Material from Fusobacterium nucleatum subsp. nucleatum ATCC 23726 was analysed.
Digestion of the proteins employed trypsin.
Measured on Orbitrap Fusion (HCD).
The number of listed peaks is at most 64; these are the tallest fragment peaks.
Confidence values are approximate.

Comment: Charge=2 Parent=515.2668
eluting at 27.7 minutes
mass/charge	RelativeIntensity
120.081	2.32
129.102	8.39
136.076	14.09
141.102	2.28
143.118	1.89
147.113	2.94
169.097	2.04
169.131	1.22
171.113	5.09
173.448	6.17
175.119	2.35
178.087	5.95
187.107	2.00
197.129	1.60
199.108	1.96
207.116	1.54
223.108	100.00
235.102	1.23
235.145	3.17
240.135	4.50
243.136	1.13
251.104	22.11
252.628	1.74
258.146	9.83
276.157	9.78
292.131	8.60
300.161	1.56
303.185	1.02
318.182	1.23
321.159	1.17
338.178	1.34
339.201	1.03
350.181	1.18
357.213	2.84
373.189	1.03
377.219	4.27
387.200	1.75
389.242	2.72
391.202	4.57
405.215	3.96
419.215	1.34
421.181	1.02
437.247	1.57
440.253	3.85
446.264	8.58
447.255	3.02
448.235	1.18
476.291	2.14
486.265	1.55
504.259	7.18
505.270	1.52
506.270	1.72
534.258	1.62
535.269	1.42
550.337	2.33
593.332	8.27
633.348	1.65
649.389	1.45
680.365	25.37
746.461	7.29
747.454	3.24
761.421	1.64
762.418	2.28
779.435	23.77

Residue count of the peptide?
It contains 9 residues.

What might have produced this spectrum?
SYVSFGIEK
Reliability: 0.99
Other candidates: n/a

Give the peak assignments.
120.081 → imm(F)
129.102 → y1-H2O
136.076 → imm(Y)
143.118 → int(GI-CO)
147.113 → y1
169.097 → int(VS-H2O)
171.113 → int(GI)
187.107 → int(VS)
223.108 → a2
243.136 → int(IE)
251.104 → b2
258.146 → y2-H2O
276.157 → y2
292.131 → int(SFG)
318.182 → int(FGI)
389.242 → y3
391.202 → int(VSFG)
405.215 → int(SFGI)
446.264 → y4
593.332 → y5
680.365 → y6
761.421 → y7-H2O
779.435 → y7

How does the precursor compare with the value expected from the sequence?
m/z calculated: 515.2662. Resulting error: +1.2 ppm.

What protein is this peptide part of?
TolC family protein (HMPREF0397_1344, D5RDQ9), residues 116 to 124.